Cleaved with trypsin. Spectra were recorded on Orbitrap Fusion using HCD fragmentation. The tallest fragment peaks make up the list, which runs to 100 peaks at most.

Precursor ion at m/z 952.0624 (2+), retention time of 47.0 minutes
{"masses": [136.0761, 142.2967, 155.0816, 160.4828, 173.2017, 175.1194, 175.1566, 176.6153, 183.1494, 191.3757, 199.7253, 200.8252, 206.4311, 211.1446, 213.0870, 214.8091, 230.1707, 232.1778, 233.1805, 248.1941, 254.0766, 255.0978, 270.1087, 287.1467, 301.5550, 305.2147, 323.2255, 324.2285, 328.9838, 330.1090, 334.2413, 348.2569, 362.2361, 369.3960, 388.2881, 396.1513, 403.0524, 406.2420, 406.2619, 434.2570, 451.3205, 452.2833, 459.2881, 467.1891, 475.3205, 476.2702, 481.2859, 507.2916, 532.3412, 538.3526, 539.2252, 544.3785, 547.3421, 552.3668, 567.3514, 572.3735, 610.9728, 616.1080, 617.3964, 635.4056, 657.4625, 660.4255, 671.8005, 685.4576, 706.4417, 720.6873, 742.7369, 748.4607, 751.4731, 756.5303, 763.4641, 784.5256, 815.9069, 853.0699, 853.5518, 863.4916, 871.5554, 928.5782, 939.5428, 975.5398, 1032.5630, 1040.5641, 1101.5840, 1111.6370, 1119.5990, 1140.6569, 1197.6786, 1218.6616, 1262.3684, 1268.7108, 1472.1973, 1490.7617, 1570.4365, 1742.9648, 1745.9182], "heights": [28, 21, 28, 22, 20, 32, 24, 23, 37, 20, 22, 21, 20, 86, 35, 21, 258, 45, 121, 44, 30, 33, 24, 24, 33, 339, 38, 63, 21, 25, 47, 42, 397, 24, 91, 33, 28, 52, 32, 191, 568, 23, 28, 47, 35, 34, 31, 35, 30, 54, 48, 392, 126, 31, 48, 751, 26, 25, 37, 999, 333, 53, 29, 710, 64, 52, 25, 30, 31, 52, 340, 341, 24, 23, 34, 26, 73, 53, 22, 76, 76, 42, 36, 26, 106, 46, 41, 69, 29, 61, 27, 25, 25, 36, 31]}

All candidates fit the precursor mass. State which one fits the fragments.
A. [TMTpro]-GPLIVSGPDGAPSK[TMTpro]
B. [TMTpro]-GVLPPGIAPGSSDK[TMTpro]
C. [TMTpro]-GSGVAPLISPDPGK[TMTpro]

Choice A, [TMTpro]-GPLIVSGPDGAPSK[TMTpro].

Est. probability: 99%
Fragment assignments: 451.3205 (y1); 538.3526 (y2); 635.4056 (y3); 706.4417 (y4); 763.4641 (y5); 975.5398 (y7); 1032.5630 (y8); 1119.5990 (y9); 1218.6616 (y10); 362.2361 (b1); 459.2881 (b2); 572.3735 (b3); 685.4576 (b4); 784.5256 (b5); 871.5554 (b6); 928.5782 (b7); 1140.6569 (b9); 1197.6786 (b10); 1268.7108 (b11); 617.3964 (y3-H2O); 1101.5840 (y9-H2O); 853.5518 (b6-H2O); 334.2413 (a1); 544.3785 (a3); 657.4625 (a4); 756.5303 (a5); 155.0816 (internal-GP); 183.1494 (internal-PL-CO); 211.1446 (internal-PL); 213.0870 (internal-PD); 270.1087 (internal-GPD); 324.2285 (internal-PLI); 567.3514 (internal-PLIVSG); 305.2147 (intact tag)